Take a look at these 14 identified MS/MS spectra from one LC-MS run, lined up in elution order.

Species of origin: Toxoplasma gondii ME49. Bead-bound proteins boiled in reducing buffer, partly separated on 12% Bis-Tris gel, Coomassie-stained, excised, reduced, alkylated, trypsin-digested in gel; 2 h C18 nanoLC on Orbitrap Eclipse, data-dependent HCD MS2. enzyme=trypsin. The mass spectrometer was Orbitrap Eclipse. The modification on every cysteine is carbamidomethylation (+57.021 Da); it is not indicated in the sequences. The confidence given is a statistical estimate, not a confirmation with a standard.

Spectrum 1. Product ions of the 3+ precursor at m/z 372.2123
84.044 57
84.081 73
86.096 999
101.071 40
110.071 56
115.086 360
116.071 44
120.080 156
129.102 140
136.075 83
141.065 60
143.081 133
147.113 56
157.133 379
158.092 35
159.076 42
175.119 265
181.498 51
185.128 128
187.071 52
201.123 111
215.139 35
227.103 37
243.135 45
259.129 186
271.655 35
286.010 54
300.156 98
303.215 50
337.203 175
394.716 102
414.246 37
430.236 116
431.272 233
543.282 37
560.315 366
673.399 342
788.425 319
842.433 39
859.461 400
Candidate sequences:
  AAIADLEQKR: secure
Monoisotopic mass: 1113.6142 Da
Bonds covered: 8 of 9
Fragment ions:
84.044 → imm E-18
84.081 → imm K-17
86.096 → imm L/I
101.071 → imm Q
115.086 → a2
143.081 → b2
157.133 → int(AI-28)
158.092 → y1-17
159.076 → int(AD-28)
175.119 → y1
185.128 → int(AI)
187.071 → int(AD)
215.139 → int(LE-28)
243.135 → int(LE)
271.655 → y4-18^2+
300.156 → int(IAD)
303.215 → y2
337.203 → y5^2+
394.716 → y6^2+
414.246 → y3-17
430.236 → y7^2+
431.272 → y3
560.315 → y4
673.399 → y5
788.425 → y6
842.433 → y7-17
859.461 → y7

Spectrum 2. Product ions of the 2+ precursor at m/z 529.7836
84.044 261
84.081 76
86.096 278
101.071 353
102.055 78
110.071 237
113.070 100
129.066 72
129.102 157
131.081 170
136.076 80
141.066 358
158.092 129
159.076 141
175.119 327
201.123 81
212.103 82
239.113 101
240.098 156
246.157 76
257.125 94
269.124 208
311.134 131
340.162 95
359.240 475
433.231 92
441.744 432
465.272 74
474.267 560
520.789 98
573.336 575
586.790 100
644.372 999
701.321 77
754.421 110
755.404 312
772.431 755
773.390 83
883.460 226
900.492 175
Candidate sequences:
  GTQQAVDLAR: secure
Monoisotopic mass: 1057.5516 Da
Bonds covered: 8 of 9
Fragment ions:
84.044 → imm Q-17
86.096 → imm L/I
101.071 → imm Q
131.081 → a2
141.066 → b2-18
158.092 → y1-17
159.076 → b2
175.119 → y1
246.157 → y2
257.125 → int(QQ)
269.124 → b3-18
359.240 → y3
441.744 → y8-18^2+
474.267 → y4
573.336 → y5
644.372 → y6
754.421 → y7-18
755.404 → y7-17
772.431 → y7
883.460 → y8-17
900.492 → y8

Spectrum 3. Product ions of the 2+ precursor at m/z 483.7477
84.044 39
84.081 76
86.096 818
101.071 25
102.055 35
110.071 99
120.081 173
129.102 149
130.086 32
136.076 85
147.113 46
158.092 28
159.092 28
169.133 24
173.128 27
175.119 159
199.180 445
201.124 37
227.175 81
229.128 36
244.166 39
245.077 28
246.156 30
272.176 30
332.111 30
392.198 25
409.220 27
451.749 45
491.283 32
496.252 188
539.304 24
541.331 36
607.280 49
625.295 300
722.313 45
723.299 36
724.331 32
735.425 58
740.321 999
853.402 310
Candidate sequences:
  LLDESYAR: secure
Monoisotopic mass: 965.4818 Da
Bonds covered: 7 of 7
Fragment ions:
84.044 → imm E-18
86.096 → imm L/I
102.055 → imm E
136.076 → imm Y
158.092 → y1-17
175.119 → y1
199.180 → a2
227.175 → b2
229.128 → y2-17
245.077 → int(DE)
246.156 → y2
332.111 → int(DES)
409.220 → y3
496.252 → y4
607.280 → y5-18
625.295 → y5
722.313 → y6-18
723.299 → y6-17
740.321 → y6
853.402 → y7

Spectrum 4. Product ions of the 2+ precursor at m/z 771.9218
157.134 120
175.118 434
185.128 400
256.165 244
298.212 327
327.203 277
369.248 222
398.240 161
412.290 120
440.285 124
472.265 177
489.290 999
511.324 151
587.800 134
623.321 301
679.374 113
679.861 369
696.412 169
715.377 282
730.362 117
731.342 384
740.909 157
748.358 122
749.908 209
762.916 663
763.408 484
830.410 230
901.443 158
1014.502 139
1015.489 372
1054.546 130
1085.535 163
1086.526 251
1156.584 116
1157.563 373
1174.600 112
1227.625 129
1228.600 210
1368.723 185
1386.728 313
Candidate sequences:
  LALAAANAVSGDGTRR: secure
Monoisotopic mass: 1541.8274 Da
Bonds covered: 10 of 15
Fragment ions:
157.134 → a2
175.118 → y1
185.128 → b2
256.165 → int(ALA)
298.212 → b3
327.203 → int(ALAA)
369.248 → b4
412.290 → a5
440.285 → b5
472.265 → y4-17
489.290 → y4
511.324 → b6
587.800 → y12^2+
623.321 → y13^2+
679.374 → b8-17
679.861 → y14^2+
696.412 → b8
715.377 → y15^2+
730.362 → y7-18
731.342 → y7-17
748.358 → y7
762.916 → prec-18^2+
763.408 → prec-17^2+
830.410 → y8-17
901.443 → y9-17
1014.502 → y10-18
1015.489 → y10-17
1054.546 → b12
1085.535 → y11-18
1086.526 → y11-17
1156.584 → y12-18
1157.563 → y12-17
1174.600 → y12
1227.625 → y13-18
1228.600 → y13-17
1368.723 → b15

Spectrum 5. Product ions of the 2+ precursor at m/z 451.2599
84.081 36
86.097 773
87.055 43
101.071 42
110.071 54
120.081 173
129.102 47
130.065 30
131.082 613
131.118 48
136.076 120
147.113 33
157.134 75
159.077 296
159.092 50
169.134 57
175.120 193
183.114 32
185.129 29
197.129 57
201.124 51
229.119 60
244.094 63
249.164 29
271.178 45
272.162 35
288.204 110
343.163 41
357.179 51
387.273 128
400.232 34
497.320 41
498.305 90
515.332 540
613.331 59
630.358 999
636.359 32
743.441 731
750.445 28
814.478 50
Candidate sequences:
  SALDQVLR: secure
Monoisotopic mass: 900.5029 Da
Bonds covered: 7 of 7
Fragment ions:
86.097 → imm L/I
101.071 → imm Q
131.082 → a2
157.134 → int(AL-28)
159.077 → b2
175.120 → y1
185.129 → int(AL)
201.124 → int(LD-28)
229.119 → int(LD)
244.094 → int(DQ)
271.178 → y2-17
272.162 → b3
288.204 → y2
343.163 → int(DQV)
357.179 → int(LDQ)
387.273 → y3
497.320 → y4-18
498.305 → y4-17
515.332 → y4
613.331 → y5-17
630.358 → y5
743.441 → y6
814.478 → y7

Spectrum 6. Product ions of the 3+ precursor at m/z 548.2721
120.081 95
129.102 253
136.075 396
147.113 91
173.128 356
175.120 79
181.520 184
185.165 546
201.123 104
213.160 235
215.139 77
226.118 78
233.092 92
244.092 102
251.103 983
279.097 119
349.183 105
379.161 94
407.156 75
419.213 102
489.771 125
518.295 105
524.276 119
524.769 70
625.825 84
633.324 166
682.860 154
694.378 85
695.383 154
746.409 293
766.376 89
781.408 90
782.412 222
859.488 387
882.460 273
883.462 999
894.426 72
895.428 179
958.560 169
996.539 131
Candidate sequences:
  DYGADYVILDKENK: secure
Monoisotopic mass: 1641.7886 Da
Bonds covered: 8 of 13
Fragment ions:
129.102 → y1-18
136.075 → imm Y
147.113 → y1
244.092 → int(GAD)
251.103 → a2
279.097 → b2
379.161 → a4
407.156 → b4
518.295 → y4
633.324 → y5
682.860 → y12^2+
746.409 → y6
859.488 → y7
958.560 → y8

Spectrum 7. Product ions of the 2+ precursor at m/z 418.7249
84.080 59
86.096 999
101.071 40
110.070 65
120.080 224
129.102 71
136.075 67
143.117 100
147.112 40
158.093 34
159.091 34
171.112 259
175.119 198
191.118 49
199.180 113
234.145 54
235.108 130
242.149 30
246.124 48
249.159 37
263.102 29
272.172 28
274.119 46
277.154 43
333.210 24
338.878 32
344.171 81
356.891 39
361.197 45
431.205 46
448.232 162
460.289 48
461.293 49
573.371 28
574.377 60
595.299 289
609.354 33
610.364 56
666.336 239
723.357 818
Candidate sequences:
  LGAFSWR: secure
Monoisotopic mass: 835.4341 Da
Bonds covered: 6 of 6
Fragment ions:
86.096 → imm L/I
120.080 → imm F
143.117 → a2
158.093 → y1-17
159.091 → imm W
171.112 → b2
175.119 → y1
235.108 → int(FS)
242.149 → b3
246.124 → int(SW-28)
274.119 → int(SW)
344.171 → y2-17
361.197 → y2
431.205 → y3-17
448.232 → y3
595.299 → y4
666.336 → y5
723.357 → y6

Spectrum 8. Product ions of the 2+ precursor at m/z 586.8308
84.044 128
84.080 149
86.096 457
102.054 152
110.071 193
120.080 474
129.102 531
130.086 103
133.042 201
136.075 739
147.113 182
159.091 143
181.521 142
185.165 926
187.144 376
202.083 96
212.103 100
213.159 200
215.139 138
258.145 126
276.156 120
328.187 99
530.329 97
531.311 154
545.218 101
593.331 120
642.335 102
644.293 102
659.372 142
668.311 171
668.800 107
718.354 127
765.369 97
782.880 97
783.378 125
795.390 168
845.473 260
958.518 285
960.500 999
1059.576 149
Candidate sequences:
  LVDSVQDVLGK: secure
Monoisotopic mass: 1171.6449 Da
Bonds covered: 6 of 10
Fragment ions:
84.044 → imm Q-17
84.080 → imm K-17
86.096 → imm L/I
129.102 → y1-18
130.086 → y1-17
147.113 → y1
185.165 → a2
213.159 → b2
328.187 → b3
531.311 → y5
659.372 → y6
845.473 → y8
960.500 → y9
1059.576 → y10

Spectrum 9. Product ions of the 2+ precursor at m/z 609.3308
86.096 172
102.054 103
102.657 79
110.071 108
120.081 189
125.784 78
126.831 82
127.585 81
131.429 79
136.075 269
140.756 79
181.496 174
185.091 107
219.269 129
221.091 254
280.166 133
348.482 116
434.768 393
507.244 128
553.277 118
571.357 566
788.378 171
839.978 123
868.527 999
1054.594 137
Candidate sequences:
  YGEPSLPSVLR: probable
Monoisotopic mass: 1216.6452 Da
Bonds covered: 4 of 10
Fragment ions:
86.096 → imm L/I
102.054 → imm E
136.075 → imm Y
185.091 → int(PS)
221.091 → b2
434.768 → y8^2+
571.357 → y5
868.527 → y8
1054.594 → y10

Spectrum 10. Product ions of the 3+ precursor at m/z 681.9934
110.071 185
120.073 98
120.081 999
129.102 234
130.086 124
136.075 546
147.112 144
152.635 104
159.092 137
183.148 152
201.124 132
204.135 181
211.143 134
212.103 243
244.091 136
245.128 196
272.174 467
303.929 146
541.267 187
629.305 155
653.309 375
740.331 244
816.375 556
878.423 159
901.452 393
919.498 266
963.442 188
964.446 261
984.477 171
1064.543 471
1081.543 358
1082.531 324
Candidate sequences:
  M[Oxidation]HPSIAYFPNLQFYDGK: probable
Monoisotopic mass: 2042.9560 Da
Bonds covered: 7 of 16
Fragment ions:
110.071 → imm H
120.081 → imm F
129.102 → y1-18
130.086 → y1-17
136.075 → imm Y
147.112 → y1
201.124 → int(SI)
204.135 → y2
212.103 → int(PN)
245.128 → int(FP)
541.267 → y9^2+
629.305 → y5
653.309 → b6
740.331 → y6-17
816.375 → b7
963.442 → b8
984.477 → y8
1081.543 → y9

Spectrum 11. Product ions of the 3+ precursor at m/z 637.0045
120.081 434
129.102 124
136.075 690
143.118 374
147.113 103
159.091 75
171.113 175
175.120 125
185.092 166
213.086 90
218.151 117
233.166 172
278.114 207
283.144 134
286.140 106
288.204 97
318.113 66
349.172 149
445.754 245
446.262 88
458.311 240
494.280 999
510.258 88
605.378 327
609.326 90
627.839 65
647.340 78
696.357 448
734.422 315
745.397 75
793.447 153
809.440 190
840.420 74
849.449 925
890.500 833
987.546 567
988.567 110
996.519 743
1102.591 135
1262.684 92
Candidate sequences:
  FIEKEPAGDLISFISDK: probable
Monoisotopic mass: 1907.9880 Da
Bonds covered: 6 of 16
Fragment ions:
120.081 → imm F
129.102 → y1-18
147.113 → y1
233.166 → a2
349.172 → y3
609.326 → y5
647.340 → b5
696.357 → y6
809.440 → y7
Likely also present: GIDPPSLDLFAK (2+), giving b2 171.113, y2 218.151, b3 286.140, y7 793.447, y8 890.500, y9 987.546

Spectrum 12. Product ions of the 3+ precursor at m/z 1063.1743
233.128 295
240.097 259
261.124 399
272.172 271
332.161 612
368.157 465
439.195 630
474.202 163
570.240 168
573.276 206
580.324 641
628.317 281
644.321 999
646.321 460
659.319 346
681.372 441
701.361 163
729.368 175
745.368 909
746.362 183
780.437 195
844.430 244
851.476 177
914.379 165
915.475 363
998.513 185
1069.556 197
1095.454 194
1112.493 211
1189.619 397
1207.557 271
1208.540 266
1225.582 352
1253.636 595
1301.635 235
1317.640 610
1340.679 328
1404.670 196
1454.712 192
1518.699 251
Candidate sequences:
  QQQAMYTGFGLPYALNSPSAM[Oxidation]AVTPGM[Oxidation]APR: probable
Monoisotopic mass: 3186.4937 Da
Bonds covered: 10 of 29
Fragment ions:
233.128 → int(PY-28)
240.097 → b2-17
261.124 → int(PY)
272.172 → y2
332.161 → int(PYA)
368.157 → b3-17
439.195 → b4-17
474.202 → int(PSAM[Oxidation]A)
570.240 → b5-17
573.276 → int(PSAM[Oxidation]AV)
580.324 → y6-64
644.321 → y6
646.321 → int(PYALNS)
659.319 → y13^2+
681.372 → y7-64
745.368 → y7
780.437 → y8-64
844.430 → y8
851.476 → y9-64
915.475 → y9
998.513 → y10-64
1069.556 → y11-64
1095.454 → b10-17
1112.493 → b10
1207.557 → b11-18
1208.540 → b11-17
1225.582 → b11
1253.636 → y13-64
1317.640 → y13
1404.670 → y14
1454.712 → y15-64
1518.699 → y15

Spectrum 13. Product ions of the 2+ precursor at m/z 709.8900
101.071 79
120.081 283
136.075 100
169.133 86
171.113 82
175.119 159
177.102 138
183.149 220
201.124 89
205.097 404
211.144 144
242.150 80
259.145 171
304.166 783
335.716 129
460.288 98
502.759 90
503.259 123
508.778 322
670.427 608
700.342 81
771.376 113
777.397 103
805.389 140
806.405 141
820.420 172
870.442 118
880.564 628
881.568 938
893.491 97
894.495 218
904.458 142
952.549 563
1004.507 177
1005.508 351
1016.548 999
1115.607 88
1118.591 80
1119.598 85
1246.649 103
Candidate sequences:
  GFVVPVADM[Oxidation]VAAVK: probable
Monoisotopic mass: 1417.7639 Da
Bonds covered: 4 of 13
Fragment ions:
120.081 → imm F
177.102 → a2
205.097 → b2
242.150 → int(VAA)
304.166 → b3
508.778 → y10^2+
820.420 → y8
952.549 → y10-64
1016.548 → y10
1115.607 → y11
Likely also present: TPPHTELLDLQPLPITALR (3+), giving y1 175.119, y4 460.288, y6 670.427, y8 880.564, b9 1004.507

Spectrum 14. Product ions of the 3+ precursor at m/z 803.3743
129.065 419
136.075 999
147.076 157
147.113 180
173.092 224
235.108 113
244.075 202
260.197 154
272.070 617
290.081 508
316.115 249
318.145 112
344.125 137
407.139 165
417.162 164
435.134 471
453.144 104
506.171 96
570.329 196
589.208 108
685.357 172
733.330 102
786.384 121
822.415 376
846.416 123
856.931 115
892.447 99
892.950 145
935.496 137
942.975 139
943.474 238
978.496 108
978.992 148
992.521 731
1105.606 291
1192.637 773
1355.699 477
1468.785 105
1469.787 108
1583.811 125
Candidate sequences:
  ECYATAEDLYSLGLHDYFLK: secure
Monoisotopic mass: 2407.1042 Da
Bonds covered: 17 of 19
Fragment ions:
136.075 → imm Y
147.113 → y1
173.092 → int(AT)
235.108 → int(YA)
260.197 → y2
272.070 → b2-18
290.081 → b2
316.115 → int(AED)
417.162 → int(TAED)
435.134 → b3-18
453.144 → b3
506.171 → b4-18
570.329 → y4
685.357 → y5
822.415 → y6
856.931 → y14^2+
892.447 → y15^2+
892.950 → y15^2+ iso1
935.496 → y7
942.975 → y16^2+
943.474 → y16^2+ iso1
978.496 → y17^2+
978.992 → y17^2+ iso1
992.521 → y8
1105.606 → y9
1192.637 → y10
1355.699 → y11
1468.785 → y12
1469.787 → y12 iso1
1583.811 → y13